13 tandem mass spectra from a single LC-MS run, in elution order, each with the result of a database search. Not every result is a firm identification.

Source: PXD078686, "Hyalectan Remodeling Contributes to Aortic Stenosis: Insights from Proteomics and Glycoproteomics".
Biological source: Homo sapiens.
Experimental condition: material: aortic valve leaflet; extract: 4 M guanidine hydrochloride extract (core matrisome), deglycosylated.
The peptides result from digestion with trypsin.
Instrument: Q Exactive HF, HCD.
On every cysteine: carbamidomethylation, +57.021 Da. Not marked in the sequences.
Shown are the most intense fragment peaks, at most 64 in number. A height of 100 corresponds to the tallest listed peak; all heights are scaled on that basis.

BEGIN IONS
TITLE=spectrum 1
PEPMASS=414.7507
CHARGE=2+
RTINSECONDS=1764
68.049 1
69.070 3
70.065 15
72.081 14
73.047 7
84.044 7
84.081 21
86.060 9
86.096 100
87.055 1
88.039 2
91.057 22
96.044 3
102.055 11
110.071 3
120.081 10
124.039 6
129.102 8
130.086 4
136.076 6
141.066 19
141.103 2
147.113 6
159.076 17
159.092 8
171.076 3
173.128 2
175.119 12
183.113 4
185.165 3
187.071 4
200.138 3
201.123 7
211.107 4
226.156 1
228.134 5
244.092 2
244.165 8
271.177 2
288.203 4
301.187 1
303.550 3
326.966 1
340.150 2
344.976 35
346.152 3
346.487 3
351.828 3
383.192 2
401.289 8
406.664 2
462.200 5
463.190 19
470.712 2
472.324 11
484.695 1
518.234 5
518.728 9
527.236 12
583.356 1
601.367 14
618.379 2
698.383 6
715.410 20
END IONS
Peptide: INEALLR
Confidence: 0.99
Modified residues: none
Monoisotopic mass: 827.4865 Da
Intensity explained: 39%
Taxon: Homo sapiens
Peak identities:
imm. E-H2O: 84.044
imm. L/I: 86.096
imm. N: 87.055
imm. E: 102.055
y1: 175.119
a2: 200.138
b2-NH3: 211.107
b2: 228.134
y2-NH3: 271.177
y2: 288.203
y5^2: 301.187
b3-NH3: 340.150
y3: 401.289
y4: 472.324
y5-H2O: 583.356
y5: 601.367
y6-NH3: 698.383
y6: 715.410

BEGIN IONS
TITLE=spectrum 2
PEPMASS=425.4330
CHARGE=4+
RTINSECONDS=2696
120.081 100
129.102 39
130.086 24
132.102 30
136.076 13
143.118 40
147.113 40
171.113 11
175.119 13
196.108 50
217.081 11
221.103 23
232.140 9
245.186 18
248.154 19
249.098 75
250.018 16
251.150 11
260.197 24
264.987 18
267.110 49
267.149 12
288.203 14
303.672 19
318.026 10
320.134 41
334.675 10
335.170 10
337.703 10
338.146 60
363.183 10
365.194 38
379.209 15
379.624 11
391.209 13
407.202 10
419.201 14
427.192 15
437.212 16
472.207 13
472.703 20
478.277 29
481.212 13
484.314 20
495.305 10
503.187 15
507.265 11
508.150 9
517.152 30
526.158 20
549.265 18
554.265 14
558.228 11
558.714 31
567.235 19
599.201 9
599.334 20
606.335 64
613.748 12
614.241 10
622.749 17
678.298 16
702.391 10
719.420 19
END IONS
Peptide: EHAVEGDCDFQLLK plus a calcium ion in place of two protons (+37.947 Da), site not determined
Confidence: 0.90
Taxon: Homo sapiens
Peak identities:
imm. F: 120.081
y1-H2O: 129.102
y1-NH3: 130.086
int. AV-CO: 143.118
y1: 147.113
int. AV: 171.113
b2-H2O: 249.098
y2: 260.197
b2: 267.110
b3-H2O: 320.134
b3: 338.146
b7-H2O^2: 379.624
b4-H2O: 419.201
b4: 437.212
y4-NH3: 484.314
b9-H2O^2: 517.152
b9^2: 526.158
y9-H2O^2: 558.228
y9^2: 567.235
y10-H2O^2: 622.749

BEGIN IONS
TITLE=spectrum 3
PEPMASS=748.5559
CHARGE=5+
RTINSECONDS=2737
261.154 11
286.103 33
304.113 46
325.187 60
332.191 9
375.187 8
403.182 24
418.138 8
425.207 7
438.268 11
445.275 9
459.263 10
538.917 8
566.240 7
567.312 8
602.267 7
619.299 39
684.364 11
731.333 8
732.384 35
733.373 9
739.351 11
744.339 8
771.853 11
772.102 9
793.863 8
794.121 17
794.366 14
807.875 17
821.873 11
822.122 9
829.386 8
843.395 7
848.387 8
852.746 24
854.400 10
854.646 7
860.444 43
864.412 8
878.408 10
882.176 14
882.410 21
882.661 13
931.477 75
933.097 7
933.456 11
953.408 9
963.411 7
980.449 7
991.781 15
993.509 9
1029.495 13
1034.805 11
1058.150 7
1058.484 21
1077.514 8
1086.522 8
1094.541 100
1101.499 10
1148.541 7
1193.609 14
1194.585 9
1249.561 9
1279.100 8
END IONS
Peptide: (+26.02)-VAQLEAQCQEPCKDTVQIHDITGKDCQDIANK
Confidence: 0.85
Modified residues: an acetaldehyde adduct on the N-terminus
Monoisotopic mass: 3737.7447 Da
Intensity explained: 30%
Taxon: Homo sapiens
Peak identities:
y2: 261.154
b3: 325.187
y3: 332.191
int. CQE: 418.138
b4: 438.268
y4: 445.275
y14^3: 538.917
b5: 567.312
y16^3: 619.299
y13^2: 739.351
y14^2: 807.875
y7: 848.387
y22^3: 852.746
y15^2: 864.412
y8: 963.411
y25^3: 991.781
y27^3: 1058.150
y27^3 13C: 1058.484
y19-NH3^2: 1077.514
y10: 1148.541
y11: 1249.561

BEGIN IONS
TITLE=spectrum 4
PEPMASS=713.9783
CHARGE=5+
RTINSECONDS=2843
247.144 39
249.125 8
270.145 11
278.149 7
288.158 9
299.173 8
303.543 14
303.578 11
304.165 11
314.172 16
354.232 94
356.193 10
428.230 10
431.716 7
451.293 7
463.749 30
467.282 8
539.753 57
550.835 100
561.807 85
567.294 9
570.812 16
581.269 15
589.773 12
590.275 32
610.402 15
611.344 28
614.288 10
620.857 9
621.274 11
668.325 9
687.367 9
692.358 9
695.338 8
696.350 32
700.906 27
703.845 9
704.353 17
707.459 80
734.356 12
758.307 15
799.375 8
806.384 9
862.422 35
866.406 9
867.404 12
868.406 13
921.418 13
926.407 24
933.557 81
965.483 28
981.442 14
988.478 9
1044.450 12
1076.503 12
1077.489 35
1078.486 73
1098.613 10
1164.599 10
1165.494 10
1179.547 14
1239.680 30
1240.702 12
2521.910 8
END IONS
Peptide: HVGPVHVEALTVPEEEKPSEPPTATPEPPIKPR isolated at M+1
Confidence: 0.90
Modified residues: none
Monoisotopic mass: 3563.8624 Da
Intensity explained: 40%
Taxon: Homo sapiens
Peak identities:
int. PTA: 270.145
b6^2: 314.172
y6^2: 354.232
b8^2: 428.230
b9^2: 463.749
y8^2: 467.282
b11-H2O^2: 561.807
b11^2: 570.812
y5: 610.402
b12-H2O^2: 611.344
y13^2: 700.906
y6: 707.459
b16^2: 862.422
y8: 933.557
b12: 1239.680

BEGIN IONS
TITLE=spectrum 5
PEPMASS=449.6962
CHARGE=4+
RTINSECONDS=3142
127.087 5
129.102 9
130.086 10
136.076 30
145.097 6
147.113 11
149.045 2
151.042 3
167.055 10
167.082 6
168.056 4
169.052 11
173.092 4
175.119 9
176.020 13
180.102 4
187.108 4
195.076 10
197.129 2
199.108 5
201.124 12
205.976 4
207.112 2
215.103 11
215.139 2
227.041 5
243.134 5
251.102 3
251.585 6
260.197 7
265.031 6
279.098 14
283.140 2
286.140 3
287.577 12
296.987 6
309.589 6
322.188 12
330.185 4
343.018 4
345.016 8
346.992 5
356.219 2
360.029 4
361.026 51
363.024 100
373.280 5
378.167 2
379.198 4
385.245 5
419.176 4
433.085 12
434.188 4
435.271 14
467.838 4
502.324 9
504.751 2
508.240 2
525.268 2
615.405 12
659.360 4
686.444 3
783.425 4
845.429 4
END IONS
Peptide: TAEYDVAYGESHLFR, carrying a calcium ion in place of two protons (+37.947 Da) at an undetermined site
Confidence: 0.75
Peak identities:
imm. Y: 136.076
a2: 145.097
b2: 173.092
y1: 175.119
y2: 322.188
y5^2: 330.185
y3: 435.271
y8^2: 504.751
y5: 659.360
y7: 845.429

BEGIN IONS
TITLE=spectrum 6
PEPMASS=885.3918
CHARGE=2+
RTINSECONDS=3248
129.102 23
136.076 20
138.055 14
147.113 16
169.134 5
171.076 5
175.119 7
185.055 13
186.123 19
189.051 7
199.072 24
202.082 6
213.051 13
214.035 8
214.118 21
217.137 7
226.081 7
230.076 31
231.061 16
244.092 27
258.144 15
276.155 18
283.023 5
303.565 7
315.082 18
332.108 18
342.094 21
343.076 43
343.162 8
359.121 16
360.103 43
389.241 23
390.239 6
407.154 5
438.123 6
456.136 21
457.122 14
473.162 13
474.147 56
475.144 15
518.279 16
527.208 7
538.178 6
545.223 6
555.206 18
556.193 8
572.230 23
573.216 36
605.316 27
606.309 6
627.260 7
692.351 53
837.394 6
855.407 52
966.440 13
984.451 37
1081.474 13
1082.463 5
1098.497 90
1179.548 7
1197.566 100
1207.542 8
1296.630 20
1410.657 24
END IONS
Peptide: DN(+0.98)ENVVNEYSSELEK
Confidence: 0.80
Peak identities:
y1-H2O: 129.102
imm. Y: 136.076
y1: 147.113
int. NV-CO: 186.123
b2-H2O: 213.051
b2-NH3: 214.035
int. NV: 214.118
int. EN-H2O: 226.081
b2: 231.061
int. EN: 244.092
y2-H2O: 258.144
y2: 276.155
a3: 332.108
b3-H2O: 342.094
b3-NH3: 343.076
int. ENV: 343.162
int. N(+0.98)EN: 359.121
b3: 360.103
y3: 389.241
int. NEY: 407.154
b4-H2O: 456.136
b4-NH3: 457.122
b4: 474.147
y4: 518.279
a5: 545.223
b5-H2O: 555.206
b5-NH3: 556.193
b5: 573.216
y5: 605.316
y6: 692.351
y7-H2O: 837.394
y7: 855.407
y8-H2O: 966.440
y8: 984.451
y9-NH3: 1081.474
y9: 1098.497
y10-H2O: 1179.548
y10: 1197.566
y11: 1296.630
y12: 1410.657

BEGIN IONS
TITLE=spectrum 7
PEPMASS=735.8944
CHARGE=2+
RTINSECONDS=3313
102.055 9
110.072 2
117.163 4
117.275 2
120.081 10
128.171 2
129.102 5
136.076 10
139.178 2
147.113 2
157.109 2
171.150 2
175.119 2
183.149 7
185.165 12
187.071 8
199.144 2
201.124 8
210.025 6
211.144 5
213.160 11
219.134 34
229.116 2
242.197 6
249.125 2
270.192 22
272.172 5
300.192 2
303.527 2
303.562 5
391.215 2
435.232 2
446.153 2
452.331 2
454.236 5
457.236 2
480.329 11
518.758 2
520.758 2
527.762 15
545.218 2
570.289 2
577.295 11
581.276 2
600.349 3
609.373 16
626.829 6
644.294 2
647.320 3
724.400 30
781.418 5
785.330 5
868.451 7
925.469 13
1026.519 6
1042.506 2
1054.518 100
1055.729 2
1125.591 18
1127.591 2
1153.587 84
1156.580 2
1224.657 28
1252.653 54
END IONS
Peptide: RIPIEDGSGEVVLS
Confidence: 0.99
Modified residues: none
Monoisotopic mass: 1469.7726 Da
Intensity explained: 85%
Taxon: Homo sapiens
Peak identities:
imm. E: 102.055
int. VV-CO: 171.150
int. IP-CO: 183.149
int. VL-CO: 185.165
int. GE: 187.071
int. VV: 199.144
y2-H2O: 201.124
int. IP: 211.144
int. VL: 213.160
y2: 219.134
int. EV: 229.116
a2: 242.197
b2: 270.192
y3-H2O: 300.192
b7^2: 391.215
a4: 452.331
b9-H2O^2: 454.236
b4: 480.329
b10-H2O^2: 518.758
b10^2: 527.762
b11^2: 577.295
b5: 609.373
b12^2: 626.829
b6: 724.400
b7: 781.418
b8: 868.451
b9: 925.469
a10: 1026.519
b10: 1054.518
a11: 1125.591
b11: 1153.587
a12: 1224.657
b12: 1252.653

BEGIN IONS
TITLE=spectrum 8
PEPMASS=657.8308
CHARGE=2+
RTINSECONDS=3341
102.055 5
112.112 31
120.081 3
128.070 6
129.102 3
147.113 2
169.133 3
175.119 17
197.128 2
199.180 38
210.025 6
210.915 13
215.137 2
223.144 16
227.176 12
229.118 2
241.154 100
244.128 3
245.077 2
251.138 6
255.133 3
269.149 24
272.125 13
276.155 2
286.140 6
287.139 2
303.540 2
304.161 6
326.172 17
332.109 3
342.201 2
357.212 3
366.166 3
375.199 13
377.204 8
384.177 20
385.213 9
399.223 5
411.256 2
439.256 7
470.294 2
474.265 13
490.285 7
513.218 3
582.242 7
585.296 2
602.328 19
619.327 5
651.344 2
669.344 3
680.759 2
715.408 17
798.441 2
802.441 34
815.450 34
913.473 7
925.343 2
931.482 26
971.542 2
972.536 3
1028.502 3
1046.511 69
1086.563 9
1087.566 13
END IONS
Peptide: (+26.02)-ELDESLQVAER
Confidence: 0.80
Peak identities:
imm. E: 102.055
a1: 128.070
y1: 175.119
int. LD: 229.118
a2: 241.154
int. DE: 245.077
b2-H2O: 251.138
b2: 269.149
y2: 304.161
int. DES: 332.109
b3-H2O: 366.166
y3: 375.199
b3: 384.177
y4: 474.265
b4: 513.218
b5-H2O: 582.242
y5-NH3: 585.296
y5: 602.328
y6: 715.408
y7: 802.441
y8-H2O: 913.473
y8: 931.482
y9-H2O: 1028.502
y9: 1046.511

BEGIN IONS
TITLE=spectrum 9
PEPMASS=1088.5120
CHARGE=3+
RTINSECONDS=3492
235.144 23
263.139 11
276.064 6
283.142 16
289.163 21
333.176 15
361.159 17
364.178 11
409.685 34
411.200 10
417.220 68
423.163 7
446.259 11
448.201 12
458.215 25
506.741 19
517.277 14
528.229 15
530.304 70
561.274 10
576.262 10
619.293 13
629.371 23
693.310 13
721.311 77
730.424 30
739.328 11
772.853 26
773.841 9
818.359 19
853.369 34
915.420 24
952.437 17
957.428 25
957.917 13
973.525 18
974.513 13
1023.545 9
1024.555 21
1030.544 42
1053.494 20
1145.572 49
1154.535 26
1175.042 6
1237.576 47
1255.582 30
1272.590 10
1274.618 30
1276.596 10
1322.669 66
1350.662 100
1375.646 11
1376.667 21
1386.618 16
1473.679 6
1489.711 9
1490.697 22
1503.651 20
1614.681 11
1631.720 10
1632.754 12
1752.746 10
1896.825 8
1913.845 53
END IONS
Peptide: REQFCPPPPQIPNAQNMTTTVNYQDGEK isolated at M+3
Confidence: 0.95
Modified residues: only the fixed ones
Monoisotopic mass: 3259.5026 Da
Intensity explained: 47%
Taxon: Homo sapiens
Peak identities:
int. PNA: 283.142
y3: 333.176
b5^2: 361.159
b6^2: 409.685
int. PNAQ: 411.200
y4: 448.201
b7^2: 458.215
b8^2: 506.741
int. PPPPQ: 517.277
b4: 561.274
y5: 576.262
b10^2: 619.293
a5: 693.310
b5: 721.311
y6: 739.328
b6: 818.359
y7: 853.369
b7: 915.420
y8: 952.437
y9: 1053.494
y10: 1154.535
b10: 1237.576
y11: 1255.582
a11: 1322.669
b11: 1350.662
y12: 1386.618

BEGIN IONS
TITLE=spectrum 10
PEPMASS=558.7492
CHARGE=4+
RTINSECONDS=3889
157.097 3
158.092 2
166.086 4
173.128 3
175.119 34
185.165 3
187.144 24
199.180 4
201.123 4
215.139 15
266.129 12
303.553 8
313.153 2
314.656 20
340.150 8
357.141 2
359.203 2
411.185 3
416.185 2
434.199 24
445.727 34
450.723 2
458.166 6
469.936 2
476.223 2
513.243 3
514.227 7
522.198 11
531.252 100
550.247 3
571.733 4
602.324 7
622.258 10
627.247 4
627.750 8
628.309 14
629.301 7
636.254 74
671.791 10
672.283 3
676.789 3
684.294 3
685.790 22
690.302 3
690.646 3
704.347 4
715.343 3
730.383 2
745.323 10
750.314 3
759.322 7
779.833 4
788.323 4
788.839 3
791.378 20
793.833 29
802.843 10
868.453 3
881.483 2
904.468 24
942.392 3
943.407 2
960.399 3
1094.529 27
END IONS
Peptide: YGGLHFSDQVEVFSPPGSDR, carrying a potassium ion in place of a proton (+37.956 Da) at an undetermined site
Confidence: 0.90
Taxon: Homo sapiens
Peak identities:
y1-NH3: 158.092
y1: 175.119
y5^2: 266.129
y6^2: 314.656
int. PGSD: 357.141
y4-H2O: 416.185
y4: 434.199
b8^2: 458.166
y5-H2O: 513.243
y5-NH3: 514.227
b9^2: 522.198
y5: 531.252
b10^2: 571.733
b11-H2O^2: 627.247
b11-NH3^2: 627.750
y6: 628.309
b11^2: 636.254
b12-H2O^2: 676.789
b12^2: 685.790
y19^3: 690.302
y7: 715.343
b13-H2O^2: 750.314
b13^2: 759.322
b14-H2O^2: 793.833
b14^2: 802.843

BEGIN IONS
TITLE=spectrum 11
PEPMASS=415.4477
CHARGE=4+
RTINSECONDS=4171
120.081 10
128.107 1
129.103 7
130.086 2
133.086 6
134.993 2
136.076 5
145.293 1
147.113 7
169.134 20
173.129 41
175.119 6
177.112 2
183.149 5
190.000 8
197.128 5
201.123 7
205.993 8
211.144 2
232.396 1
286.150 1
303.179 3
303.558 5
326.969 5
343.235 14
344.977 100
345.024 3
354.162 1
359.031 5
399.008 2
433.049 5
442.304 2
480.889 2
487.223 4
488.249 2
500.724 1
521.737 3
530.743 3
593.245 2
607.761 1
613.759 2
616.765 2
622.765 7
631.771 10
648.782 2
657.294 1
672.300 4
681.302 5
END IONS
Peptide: SLPVSDSVLSGFEQR + a calcium ion in place of two protons (+37.947 Da) (site open)
Confidence: 0.90
Taxon: Homo sapiens
Peak identities:
imm. F: 120.081
a2: 173.129
y1: 175.119
b2: 201.123
y2-NH3: 286.150
y2: 303.179
y8^2: 487.223
y9-H2O^2: 521.737
y9^2: 530.743
y11-H2O^2: 622.765
y11^2: 631.771
y12-H2O^2: 672.300
y12^2: 681.302

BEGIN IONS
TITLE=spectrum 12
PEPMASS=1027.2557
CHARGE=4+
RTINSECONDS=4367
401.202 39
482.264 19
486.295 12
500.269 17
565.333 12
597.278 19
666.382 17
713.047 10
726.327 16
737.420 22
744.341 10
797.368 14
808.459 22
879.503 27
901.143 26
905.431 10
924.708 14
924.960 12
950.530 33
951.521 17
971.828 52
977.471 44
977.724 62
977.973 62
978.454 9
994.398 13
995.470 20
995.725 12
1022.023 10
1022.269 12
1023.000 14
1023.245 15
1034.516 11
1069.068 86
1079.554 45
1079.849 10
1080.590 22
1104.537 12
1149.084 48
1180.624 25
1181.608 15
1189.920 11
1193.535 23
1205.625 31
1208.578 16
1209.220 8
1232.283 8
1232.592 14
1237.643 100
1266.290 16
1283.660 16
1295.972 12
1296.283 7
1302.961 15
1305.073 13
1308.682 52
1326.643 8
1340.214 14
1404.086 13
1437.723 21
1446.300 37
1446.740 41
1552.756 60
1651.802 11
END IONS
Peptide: KAPDAGGCLHADPDLGVLCPTGCQLQEALLQQERPIR plus a sodium ion in place of a proton (+21.982 Da), site not determined
Confidence: 0.40
Peak identities:
b12^2: 597.278
y18^3: 713.047
b18^2: 905.431
y25^3: 971.828
y35^4: 977.471
y35^4 13C: 977.724
y35^4 13C2: 977.973
parent-NH3^4: 1023.000
parent-NH3^4 13C: 1023.245
y18^2: 1069.068
y28^3: 1079.554
y19^2: 1149.084
b12: 1193.535
y20^2: 1205.625
y32^3: 1208.578
y33^3: 1232.283
y22^2: 1283.660
y35^3: 1302.961
b25-NH3^2: 1305.073
y36^3: 1326.643
y23^2: 1340.214

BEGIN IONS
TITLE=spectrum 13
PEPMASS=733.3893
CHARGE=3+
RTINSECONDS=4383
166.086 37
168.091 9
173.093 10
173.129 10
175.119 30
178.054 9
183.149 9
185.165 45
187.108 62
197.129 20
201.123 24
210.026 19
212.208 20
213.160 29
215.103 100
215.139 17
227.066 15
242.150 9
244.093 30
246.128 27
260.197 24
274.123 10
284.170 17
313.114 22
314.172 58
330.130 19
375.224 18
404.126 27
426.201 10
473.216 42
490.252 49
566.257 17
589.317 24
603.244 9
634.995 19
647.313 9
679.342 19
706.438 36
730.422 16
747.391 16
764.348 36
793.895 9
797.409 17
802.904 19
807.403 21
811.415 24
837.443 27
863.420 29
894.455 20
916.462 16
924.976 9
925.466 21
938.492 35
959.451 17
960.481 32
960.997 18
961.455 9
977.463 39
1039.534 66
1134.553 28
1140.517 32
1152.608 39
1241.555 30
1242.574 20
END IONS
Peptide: EAVEHLQKSELTQQLNALF
Confidence: 0.90
Modified residues: none
Monoisotopic mass: 2197.1379 Da
Intensity explained: 14%
Taxon: Homo sapiens
Peak identities:
y1: 166.086
a2: 173.093
b5: 566.257
b6: 679.342
b13^2: 747.391
b14-NH3^2: 802.904
b7: 807.403
b14^2: 811.415
b16-NH3^2: 916.462
b16^2: 924.976
b10-NH3: 1134.553